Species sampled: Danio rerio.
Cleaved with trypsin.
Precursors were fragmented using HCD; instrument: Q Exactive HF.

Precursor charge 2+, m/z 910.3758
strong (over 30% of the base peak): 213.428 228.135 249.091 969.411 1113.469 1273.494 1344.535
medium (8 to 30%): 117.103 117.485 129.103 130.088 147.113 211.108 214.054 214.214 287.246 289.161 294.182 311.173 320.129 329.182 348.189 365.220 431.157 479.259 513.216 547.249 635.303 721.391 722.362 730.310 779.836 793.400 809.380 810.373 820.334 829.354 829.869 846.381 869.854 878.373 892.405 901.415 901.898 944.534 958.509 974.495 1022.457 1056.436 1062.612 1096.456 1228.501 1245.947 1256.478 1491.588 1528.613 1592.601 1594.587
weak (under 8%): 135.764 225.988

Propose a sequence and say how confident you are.
VQTM(ox)AC(cam)GSC(cam)SNENAFK
Certainty: 0.99

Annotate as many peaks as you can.
  129.10 y(1)-18
  130.09 y(1)-17
  147.11 y(1)
  211.11 b(2)-17
  228.14 b(2)
  249.09 int. TM(ox)
  294.18 y(2)
  311.17 b(3)-18
  320.13 int. TM(ox)A
  329.18 b(3)
  348.19 y(3)-17
  365.22 y(3)
  479.26 y(4)
  547.25 b(5)
  809.38 y(7)
  878.37 precursor-64^2
  969.41 y(8)
  1056.44 y(9)
  1113.47 y(10)
  1256.48 y(11)-17
  1273.49 y(11)
  1344.54 y(12)
  1491.59 y(13)
  1528.61 y(14)-64
  1592.60 y(14)

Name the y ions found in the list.
y1, y2, y3, y4, y7, y8, y9, y10, y11, y12, y13 and y14.

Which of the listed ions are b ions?
b2, b3 and b5.

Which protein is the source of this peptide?
4-aminobutyrate aminotransferase, mitochondrial isoform X1 (abat, A0AC58IH31), residues 158 to 173.

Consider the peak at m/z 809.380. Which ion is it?
It is y(7) at m/z 809.380: the last 7 residues (SNENAFK), charge 1+.